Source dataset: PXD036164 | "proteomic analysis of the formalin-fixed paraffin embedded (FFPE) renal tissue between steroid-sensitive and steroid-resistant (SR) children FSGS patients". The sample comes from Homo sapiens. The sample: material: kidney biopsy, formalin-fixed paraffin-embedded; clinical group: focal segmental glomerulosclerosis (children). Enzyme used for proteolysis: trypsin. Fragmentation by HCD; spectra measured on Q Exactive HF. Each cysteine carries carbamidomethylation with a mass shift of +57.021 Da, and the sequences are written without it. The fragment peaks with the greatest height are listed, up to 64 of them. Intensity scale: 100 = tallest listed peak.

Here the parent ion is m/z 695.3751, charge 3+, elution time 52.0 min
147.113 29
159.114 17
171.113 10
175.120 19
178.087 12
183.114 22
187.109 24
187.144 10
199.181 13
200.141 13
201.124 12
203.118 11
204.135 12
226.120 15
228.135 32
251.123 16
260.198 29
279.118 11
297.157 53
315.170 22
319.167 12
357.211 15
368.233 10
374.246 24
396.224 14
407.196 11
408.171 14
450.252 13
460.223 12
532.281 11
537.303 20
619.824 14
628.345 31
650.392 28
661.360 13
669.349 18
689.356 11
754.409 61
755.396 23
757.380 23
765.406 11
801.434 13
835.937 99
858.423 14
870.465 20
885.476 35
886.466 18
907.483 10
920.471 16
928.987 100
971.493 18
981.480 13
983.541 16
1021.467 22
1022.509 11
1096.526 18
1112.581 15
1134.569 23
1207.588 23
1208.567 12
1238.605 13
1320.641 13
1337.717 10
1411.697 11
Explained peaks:
147.113,y1 +K
260.198,y2 +L
374.246,y3 +N
537.303,y4 +Y
650.392,y5 +I
765.406,y6 +D
981.480,y8 +SE
1096.526,y9 +D
1238.605,y10 +K(me)
619.824,y10(2+)
1337.717,y11 +V
669.349,y11(2+)
754.409,y13(2+) +GI
835.937,y14(2+) +Y
885.476,y15(2+) +V
928.987,y16(2+) +S
228.135,b3 +AGV
315.170,b4 +S
357.211,y3-17
920.471,y16-17(2+)
297.157,b4-18
396.224,b5-18
200.141,a3
689.356,p-18(3+)
159.114,internal VS-28
171.113,internal GI
187.109,internal VS
407.196,internal SVYG
Leading candidate: AGVSVYGIVK(me)DSEDIYNLK (confidence 0.85); else something else (confidence 0.15)
Theoretical neutral mass: 2083.0837 Da | Error: +9.5 ppm | Share of listed intensity explained: 58% | Bonds covered: 14 of 18 | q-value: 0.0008 | Organism: Homo sapiens | Order not fixed by the main ion series: A1-V3, G7-I8, S12-E13